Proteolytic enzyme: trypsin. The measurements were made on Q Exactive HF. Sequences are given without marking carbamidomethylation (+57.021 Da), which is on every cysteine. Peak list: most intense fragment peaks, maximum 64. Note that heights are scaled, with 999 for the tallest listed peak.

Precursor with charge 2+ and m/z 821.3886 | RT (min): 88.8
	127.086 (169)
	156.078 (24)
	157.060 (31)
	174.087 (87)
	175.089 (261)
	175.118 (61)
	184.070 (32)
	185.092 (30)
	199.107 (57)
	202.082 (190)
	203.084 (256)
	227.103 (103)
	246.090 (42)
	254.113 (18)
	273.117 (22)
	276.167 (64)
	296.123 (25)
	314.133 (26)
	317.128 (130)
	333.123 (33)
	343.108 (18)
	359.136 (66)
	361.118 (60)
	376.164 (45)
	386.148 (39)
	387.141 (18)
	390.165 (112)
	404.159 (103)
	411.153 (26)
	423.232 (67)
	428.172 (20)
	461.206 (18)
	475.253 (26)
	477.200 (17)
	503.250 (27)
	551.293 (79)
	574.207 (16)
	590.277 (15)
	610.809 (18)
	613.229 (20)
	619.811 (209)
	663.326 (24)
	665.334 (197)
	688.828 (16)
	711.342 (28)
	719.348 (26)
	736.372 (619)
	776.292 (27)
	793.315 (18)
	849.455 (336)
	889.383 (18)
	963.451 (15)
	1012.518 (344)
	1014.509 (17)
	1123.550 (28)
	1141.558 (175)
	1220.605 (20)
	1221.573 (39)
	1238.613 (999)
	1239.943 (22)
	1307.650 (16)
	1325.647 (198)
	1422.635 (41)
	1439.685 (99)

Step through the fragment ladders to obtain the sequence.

Precursor (2+) at m/z 821.3886: neutral mass 1640.763 Da.

y-ion series, C-terminus onward, starting at 19.018 (water plus a proton):
y1 175.118: +156.100 = R
y2 276.167: +101.049 = T
y3 423.232: +147.065 = F
y4 551.293: +128.061 = Q
y5 665.334: +114.041 = N
y6 736.372: +71.038 = A
y7 849.455: +113.083 = L/I
y8 1012.518: +163.063 = Y
y9 1141.558: +129.040 = E
y10 1238.613: +97.055 = P
y11 1325.647: +87.034 = S
y12 1439.685: +114.038 = N
From the final y ion to the whole peptide (MH+): 202.08 = a gap, perhaps A + M, or T + T

b ions, from the N-terminus, starting at a proton (1.007):
b2 203.084: +202.077 = a gap, perhaps A + M, or D + S, or T + T
b3 317.128: +114.044 = N
b4 404.159: +87.031 = S
b(n) 793.315: +389.156 = a stretch of undetermined residues

Sequence with mass gaps: [gap 202.077]NSPEYLANQFTR. Read L as L or I.

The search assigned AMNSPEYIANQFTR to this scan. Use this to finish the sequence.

AM accounts for the 202.077 gap (calc. 202.078).
Total: 1640.762 Da calculated, 1640.763 Da from the precursor.

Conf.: 99%
What each peak is: 174.087 -> internal NS-CO; 175.089 -> a(2); 175.118 -> y(1); 184.070 -> internal NS-H2O; 185.092 -> internal SP; 199.107 -> internal PE-CO; 202.082 -> internal NS; 203.084 -> b(2); 227.103 -> internal PE; 246.090 -> internal MN; 276.167 -> y(2); 296.123 -> internal SPE-H2O; 314.133 -> internal SPE; 317.128 -> b(3); 333.123 -> internal MNS; 376.164 -> a(4); 386.148 -> b(4)-H2O; 390.165 -> internal PEY; 404.159 -> b(4); 423.232 -> y(3); 477.200 -> internal SPEY; 503.250 -> internal PEYI; 551.293 -> y(4); 610.809 -> y(10)-H2O^2+; 613.229 -> b(6)-NH3; 619.811 -> y(10)^2+; 663.326 -> y(11)^2+; 665.334 -> y(5); 711.342 -> y(12)-H2O^2+; 719.348 -> y(6)-NH3; 736.372 -> y(6); 776.292 -> b(7)-NH3; 793.315 -> b(7); 849.455 -> y(7); 1012.518 -> y(8); 1123.550 -> y(9)-H2O; 1141.558 -> y(9); 1220.605 -> y(10)-H2O; 1221.573 -> y(10)-NH3; 1238.613 -> y(10); 1325.647 -> y(11); 1439.685 -> y(12)